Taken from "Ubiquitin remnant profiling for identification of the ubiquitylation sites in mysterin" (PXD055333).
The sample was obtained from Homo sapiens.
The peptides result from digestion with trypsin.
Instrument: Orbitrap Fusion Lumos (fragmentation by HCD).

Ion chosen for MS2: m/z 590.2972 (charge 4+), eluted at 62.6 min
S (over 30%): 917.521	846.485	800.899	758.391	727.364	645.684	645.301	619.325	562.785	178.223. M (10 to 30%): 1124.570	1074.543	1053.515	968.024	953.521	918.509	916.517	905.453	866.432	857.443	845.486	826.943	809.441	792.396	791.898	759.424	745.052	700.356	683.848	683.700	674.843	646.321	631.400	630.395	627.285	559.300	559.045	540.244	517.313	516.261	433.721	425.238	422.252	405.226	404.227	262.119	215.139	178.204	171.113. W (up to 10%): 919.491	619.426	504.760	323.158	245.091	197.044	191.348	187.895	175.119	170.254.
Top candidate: K(gg)C(cam)LELFSELAEDKENYKK [0.99]
Modified residues: a diglycine remnant of ubiquitin on K1 and carbamidomethylation on C2
Calculated mass: 2357.1573 Da
Error: +1.0 ppm
Explained intensity: 43%
Backbone bonds with an ion: 9 of 17
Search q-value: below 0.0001
Organism: Homo sapiens
Precursor neutral mass: 2357.160 Da
Explained peaks: b4^2 at 323.158, y6^2 at 405.226, b3 at 516.261, y9^2 at 562.785, y10^2 at 619.325, b4-H2O at 627.285, b4 at 645.301, y11-H2O^2 at 674.843, y11^2 at 683.848, y12^2 at 727.364, b5 at 758.391, y13-H2O^2 at 791.898, y13-NH3^2 at 792.396, y13^2 at 800.899, y6 at 809.441, y14^2 at 857.443, b6 at 905.453, y8 at 1053.515, y9 at 1124.570